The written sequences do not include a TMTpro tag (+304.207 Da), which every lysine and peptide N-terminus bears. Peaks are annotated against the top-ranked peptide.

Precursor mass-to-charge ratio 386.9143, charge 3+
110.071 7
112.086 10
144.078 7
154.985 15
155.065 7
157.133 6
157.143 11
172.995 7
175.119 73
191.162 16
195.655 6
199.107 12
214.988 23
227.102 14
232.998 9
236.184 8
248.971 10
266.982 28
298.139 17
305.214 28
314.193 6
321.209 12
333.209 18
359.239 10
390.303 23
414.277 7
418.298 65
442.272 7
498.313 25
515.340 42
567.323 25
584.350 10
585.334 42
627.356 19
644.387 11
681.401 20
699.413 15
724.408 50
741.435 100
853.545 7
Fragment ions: 741.435 [y6], 175.119 [y1], 418.298 [b1], 724.408 [y6-NH3], 515.340 [y4], 305.214 [tag ion], 567.323 [PEAIR internal], 498.313 [y4-NH3], 390.303 [a1], 627.356 [y5-NH3], 298.139 [PEA internal], 227.102 [PE internal], 199.107 [PE-CO internal], 644.387 [b3], 112.086 [immonium R-NH3], 314.193 [y2-NH3]
Assignment: IPEAIRR
ID confidence: 55%
Close rivals: IPEALRR - 25%; anything else - 20%
Mass alone cannot separate the I and L versions.
Observed mass: 1157.721 Da

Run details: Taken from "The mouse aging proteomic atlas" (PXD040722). The analysed material came from Mus musculus. Conditions of this sample: strain: C57BL/6J; genotype: wild type; mixed in run: ages 6, 15, 24 and 30 months. Protease for the digest: trypsin. Source instrument: Orbitrap Fusion Lumos.